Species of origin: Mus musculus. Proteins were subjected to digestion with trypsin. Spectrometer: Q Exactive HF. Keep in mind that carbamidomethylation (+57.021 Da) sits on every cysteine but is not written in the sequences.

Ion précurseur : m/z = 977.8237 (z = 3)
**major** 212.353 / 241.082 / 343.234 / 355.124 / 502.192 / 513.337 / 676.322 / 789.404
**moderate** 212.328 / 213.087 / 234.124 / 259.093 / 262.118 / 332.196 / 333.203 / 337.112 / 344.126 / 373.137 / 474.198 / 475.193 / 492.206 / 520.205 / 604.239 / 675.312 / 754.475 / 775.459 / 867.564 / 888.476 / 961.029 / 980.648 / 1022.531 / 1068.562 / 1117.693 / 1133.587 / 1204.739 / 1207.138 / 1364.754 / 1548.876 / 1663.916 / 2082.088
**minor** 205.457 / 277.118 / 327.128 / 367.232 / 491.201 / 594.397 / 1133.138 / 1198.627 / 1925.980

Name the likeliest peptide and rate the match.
{"EENFFESQGSIDALCSHLLQLK[Acetyl]PVK": 0.99}

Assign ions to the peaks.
{"234.12": "int NF-CO", "241.08": "b2-H2O", "259.09": "b2", "262.12": "int NF", "277.12": "int FE", "343.23": "y3", "355.12": "b3-H2O", "367.23": "int K[Acetyl]PV", "373.14": "b3", "492.21": "a4", "502.19": "b4-H2O", "513.34": "y4", "520.21": "b4", "754.48": "y6", "867.56": "y7", "961.03": "y17^2", "980.65": "y8", "1068.56": "y19^2", "1117.69": "y9", "1204.74": "y10", "1364.75": "y11", "1548.88": "y13", "1663.92": "y14"}

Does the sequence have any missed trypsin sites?
No site was missed.

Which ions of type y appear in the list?
y3, y4, y6, y7, y8, y9, y10, y11, y13, y14, y17 and y19.

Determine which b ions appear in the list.
b2, b3 and b4.

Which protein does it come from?
Damage-control phosphatase ARMT1 (Armt1, A6H630), residues 145 to 169.